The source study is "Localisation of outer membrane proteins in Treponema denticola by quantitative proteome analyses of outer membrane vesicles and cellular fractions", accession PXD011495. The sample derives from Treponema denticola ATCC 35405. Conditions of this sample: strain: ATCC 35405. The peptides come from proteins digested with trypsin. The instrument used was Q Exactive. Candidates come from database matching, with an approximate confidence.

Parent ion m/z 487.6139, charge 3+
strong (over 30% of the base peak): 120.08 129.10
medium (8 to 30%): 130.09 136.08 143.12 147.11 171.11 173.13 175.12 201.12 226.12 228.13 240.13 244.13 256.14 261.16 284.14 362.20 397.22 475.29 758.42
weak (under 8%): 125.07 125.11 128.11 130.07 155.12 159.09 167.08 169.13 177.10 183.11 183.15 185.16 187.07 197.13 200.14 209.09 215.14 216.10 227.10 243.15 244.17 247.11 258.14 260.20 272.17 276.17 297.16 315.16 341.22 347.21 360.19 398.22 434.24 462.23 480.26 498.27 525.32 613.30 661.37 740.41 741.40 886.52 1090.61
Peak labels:
ion	m/z
y1-H2O	129.10
imm F	120.08
y6	758.42
a2	173.13
y1	147.11
y1-NH3	130.09
y3	362.20
y2	261.16
int(GLG)	228.13
b2	201.12
b3-H2O	240.13
int(PWL)	397.22
y4	475.29
y2-NH3	244.13
b2-H2O	183.11
b3	258.14
y6-NH3	741.40
imm W	159.09
int(PWLT)	498.27
y7	886.52
y6-H2O	740.41
int(SGLG)	315.16
y5	661.37
y9	1090.61
int(KPWL)	525.32
Best match: LSGLGFKPWLTNK (99%)
Mods: none; Precursor error: +0.8 ppm; Protein: Uncharacterized protein (TDE_2439, Q73JP3); Residues: 48-60; Precursor neutral mass: 1459.820 Da